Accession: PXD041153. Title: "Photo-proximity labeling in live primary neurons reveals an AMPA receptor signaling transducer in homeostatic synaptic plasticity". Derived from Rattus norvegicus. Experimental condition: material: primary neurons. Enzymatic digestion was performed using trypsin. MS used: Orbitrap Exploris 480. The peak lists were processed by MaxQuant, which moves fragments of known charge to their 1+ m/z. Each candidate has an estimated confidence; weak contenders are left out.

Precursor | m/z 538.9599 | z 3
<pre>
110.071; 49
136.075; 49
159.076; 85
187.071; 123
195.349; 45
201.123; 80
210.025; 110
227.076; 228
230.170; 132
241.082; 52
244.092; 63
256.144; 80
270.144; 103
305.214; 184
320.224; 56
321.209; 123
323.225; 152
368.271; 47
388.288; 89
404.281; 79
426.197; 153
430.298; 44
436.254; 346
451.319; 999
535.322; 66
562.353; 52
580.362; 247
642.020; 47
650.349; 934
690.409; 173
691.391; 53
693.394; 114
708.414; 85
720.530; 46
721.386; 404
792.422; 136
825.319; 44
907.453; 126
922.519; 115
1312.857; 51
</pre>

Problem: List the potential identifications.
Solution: [TMTpro]-MVDAADQEK[TMTpro]
Probability correct: 0.99
Other candidates: -

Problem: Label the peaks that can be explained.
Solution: internal-DA-28 (159.076), internal-DA (187.071), internal-DQ (244.092), whole tag (305.214), b1 (436.254), y1 (451.319), b2 (535.322), y2-18 (562.353), y2 (580.362), b3 (650.349), y3-18 (690.409), y3-17 (691.391), a4 (693.394), y3 (708.414), b4 (721.386), b5 (792.422), b6 (907.453)

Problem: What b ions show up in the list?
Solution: b1, b2, b3, b4, b5 and b6.

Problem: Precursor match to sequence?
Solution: Using the theoretical m/z of 538.9599, one obtains an error of -0.1 ppm.

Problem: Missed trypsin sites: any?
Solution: Zero missed sites.